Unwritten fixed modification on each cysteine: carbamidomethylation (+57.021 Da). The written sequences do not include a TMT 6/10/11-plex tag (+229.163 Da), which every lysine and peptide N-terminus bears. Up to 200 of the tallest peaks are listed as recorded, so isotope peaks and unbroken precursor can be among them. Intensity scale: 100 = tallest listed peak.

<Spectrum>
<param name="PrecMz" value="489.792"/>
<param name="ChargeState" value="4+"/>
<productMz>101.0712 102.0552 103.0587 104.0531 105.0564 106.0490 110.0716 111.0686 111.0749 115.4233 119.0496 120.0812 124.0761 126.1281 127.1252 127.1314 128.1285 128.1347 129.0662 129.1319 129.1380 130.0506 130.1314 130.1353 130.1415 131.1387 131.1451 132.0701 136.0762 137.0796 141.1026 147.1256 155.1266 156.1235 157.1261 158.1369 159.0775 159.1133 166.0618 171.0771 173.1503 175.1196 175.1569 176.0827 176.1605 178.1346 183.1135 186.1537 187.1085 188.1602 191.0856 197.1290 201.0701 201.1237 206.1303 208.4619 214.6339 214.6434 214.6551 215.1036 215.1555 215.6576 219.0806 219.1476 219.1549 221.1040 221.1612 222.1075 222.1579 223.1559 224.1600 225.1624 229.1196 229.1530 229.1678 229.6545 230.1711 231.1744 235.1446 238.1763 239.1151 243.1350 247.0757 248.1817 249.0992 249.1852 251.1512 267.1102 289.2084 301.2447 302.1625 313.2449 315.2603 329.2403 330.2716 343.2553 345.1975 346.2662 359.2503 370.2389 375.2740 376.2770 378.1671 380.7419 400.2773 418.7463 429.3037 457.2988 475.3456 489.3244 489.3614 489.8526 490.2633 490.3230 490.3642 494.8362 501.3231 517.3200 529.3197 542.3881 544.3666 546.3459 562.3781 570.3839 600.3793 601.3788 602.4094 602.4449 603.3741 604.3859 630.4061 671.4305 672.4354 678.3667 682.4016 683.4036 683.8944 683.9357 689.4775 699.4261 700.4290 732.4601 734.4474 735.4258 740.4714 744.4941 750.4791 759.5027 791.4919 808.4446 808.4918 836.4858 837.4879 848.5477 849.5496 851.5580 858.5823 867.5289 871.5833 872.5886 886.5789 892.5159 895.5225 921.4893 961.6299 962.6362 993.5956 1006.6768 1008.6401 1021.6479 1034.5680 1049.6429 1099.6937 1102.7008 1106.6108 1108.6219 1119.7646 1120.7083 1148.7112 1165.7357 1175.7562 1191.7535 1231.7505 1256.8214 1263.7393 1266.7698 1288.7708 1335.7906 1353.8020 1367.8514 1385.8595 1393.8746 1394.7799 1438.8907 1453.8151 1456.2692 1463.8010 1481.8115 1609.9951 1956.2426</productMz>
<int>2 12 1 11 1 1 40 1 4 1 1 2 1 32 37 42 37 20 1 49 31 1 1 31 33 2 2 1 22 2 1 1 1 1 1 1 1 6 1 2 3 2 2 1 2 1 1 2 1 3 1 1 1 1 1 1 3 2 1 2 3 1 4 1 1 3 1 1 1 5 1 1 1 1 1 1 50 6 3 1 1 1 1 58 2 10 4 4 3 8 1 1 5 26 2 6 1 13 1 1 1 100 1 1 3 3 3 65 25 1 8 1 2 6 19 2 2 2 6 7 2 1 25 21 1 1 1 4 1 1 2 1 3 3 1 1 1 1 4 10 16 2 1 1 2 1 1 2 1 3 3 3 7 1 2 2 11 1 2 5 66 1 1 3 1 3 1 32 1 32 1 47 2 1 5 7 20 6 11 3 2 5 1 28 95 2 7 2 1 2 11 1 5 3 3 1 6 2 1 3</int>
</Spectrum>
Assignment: IGEKYVDMSVK
Estimated confidence: 0.99
Chemical formula: C80[13C]12H153N16[15N]3O24S; Theoretical neutral mass: 1955.1370 Da; Explained intensity: 59%; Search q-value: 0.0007; Source protein: ATP synthase peripheral stalk subunit OSCP, mitochondrial (ATP5PO, P48047); Organism: Homo sapiens
Fragment assignments:
ion	m/z
imm(E)	102.0552
imm(E) isotope	103.0587
imm(M)	104.0531
imm(M) isotope	105.0564
tag reporter	126.1281
tag reporter	127.1252
tag reporter	127.1314
tag reporter	128.1285
tag reporter	128.1347
tag reporter	129.1319
tag reporter	129.1380
tag reporter	130.1314
tag reporter	130.1353
tag reporter	130.1415
tag reporter	131.1387
tag reporter	131.1451
imm(Y)	136.0762
imm(Y) isotope	137.0796
SV-CO internal	159.1133
SV internal	187.1085
MS-CO internal	191.0856
MS-H2O internal	201.0701
VD internal	215.1036
MS internal	219.0806
intact tag	230.1711
intact tag isotope	231.1744
y2^2+	238.1763
DM internal	247.0757
a1	315.2603
b1	343.2553
y1-NH3	359.2503
y1	376.2770
YVD internal	378.1671
b2	400.2773
y2	475.3456
a3	501.3231
b3	529.3197
y3-H2O	544.3666
y3	562.3781
KYVD internal	735.4258
y5	808.4446
a4	858.5823
b4	886.5789
a5	1021.6479
b5	1049.6429
b6	1148.7112
b7	1263.7393
b8	1394.7799
a9	1453.8151
b9-H2O	1463.8010
b9	1481.8115

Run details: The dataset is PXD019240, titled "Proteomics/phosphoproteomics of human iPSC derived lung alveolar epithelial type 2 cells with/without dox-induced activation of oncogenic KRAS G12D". Organism of origin: Homo sapiens. For digestion, trypsin was used. Data acquired on Q Exactive HF-X. These are deconvoluted peaks, so an ion of higher charge, the precursor included, can appear at its 1+ m/z.